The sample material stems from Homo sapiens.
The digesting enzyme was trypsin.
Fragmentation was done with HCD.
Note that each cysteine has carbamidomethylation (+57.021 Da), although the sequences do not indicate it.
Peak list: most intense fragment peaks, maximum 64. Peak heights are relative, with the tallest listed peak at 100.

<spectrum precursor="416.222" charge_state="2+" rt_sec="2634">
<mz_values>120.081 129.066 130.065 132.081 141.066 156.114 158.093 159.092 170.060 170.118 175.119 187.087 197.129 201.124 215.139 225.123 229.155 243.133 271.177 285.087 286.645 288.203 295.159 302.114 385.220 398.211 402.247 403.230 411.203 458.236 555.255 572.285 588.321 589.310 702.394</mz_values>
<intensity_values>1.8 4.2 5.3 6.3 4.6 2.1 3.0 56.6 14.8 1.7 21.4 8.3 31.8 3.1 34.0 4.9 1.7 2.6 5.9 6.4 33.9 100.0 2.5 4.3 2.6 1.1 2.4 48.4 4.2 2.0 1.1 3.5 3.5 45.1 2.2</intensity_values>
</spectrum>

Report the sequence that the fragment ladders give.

For precursor m/z 416.222 and charge 2+: neutral mass 830.429 Da.

y ladder, starting at 19.018 for water plus a proton, read from the C-terminus:
y1 175.119: +156.101 = R
y2 288.203: +113.084 = L/I
y3 403.230: +115.027 = possibly D
y4 589.310: +186.080 = W
y5 702.394: +113.084 = L/I
Gap between the last y ion and the whole peptide (MH+): 129.04 = E

Combined: ELW<115.027>LR. These steps give only the mass of each gap. Any L could be I.

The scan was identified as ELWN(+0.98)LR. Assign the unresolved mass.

115.027: N(+0.98), 115.027 by calculation
The peptide's calculated mass is 830.429 Da.

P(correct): 99%
What each peak is:
- y1, 175.119
- y2, 288.203
- y3, 403.230
- y4, 589.310
- y4^2, 295.159
- y5, 702.394
- b2, 243.133
- y1-17, 158.093
- y2-17, 271.177
- y3-18, 385.220
- y4-17, 572.285
- y4-17^2, 286.645
- b2-18, 225.123
- b3-18, 411.203
- a2, 215.139
- internal-WN(+0.98), 302.114
- immonium W, 159.092